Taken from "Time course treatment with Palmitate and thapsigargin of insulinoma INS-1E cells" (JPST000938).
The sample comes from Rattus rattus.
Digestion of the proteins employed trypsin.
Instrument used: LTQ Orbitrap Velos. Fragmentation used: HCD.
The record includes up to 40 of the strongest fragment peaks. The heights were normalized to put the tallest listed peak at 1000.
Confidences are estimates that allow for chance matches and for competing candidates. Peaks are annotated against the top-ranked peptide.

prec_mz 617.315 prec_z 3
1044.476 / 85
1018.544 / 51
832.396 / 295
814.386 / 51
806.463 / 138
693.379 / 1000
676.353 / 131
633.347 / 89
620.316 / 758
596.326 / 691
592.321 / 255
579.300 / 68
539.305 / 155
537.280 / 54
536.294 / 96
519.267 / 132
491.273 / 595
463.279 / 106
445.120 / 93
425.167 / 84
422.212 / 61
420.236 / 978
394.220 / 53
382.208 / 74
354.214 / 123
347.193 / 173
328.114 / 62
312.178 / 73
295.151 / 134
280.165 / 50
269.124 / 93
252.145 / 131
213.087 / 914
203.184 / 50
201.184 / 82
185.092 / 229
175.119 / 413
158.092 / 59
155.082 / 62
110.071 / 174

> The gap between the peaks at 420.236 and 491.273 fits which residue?
The gap is 71.037, which matches alanine (A), residue mass 71.037.

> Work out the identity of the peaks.
175.119  y1
312.178  y2
539.305  y5
596.326  y6
693.379  y7
347.193  y7 2+
806.463  y8
1018.544  y10
420.236  b1
491.273  b2
620.316  b3
832.396  b5
1044.476  b7
158.092  y1-NH3
295.151  y2-NH3
579.300  y6-NH3
676.353  y7-NH3
814.386  b5-H2O
463.279  a2
592.321  a3
155.082  PG internal
185.092  PD-CO internal
213.087  PD internal
269.124  PGGG internal
328.114  DPD internal
382.208  PGGGL internal
425.167  PDPD internal
519.267  PGGGLH internal
110.071  immonium H

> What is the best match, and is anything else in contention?
- (+304.21)-DAEPDPDLPGGGLHR [confident]

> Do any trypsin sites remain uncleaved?
No, none.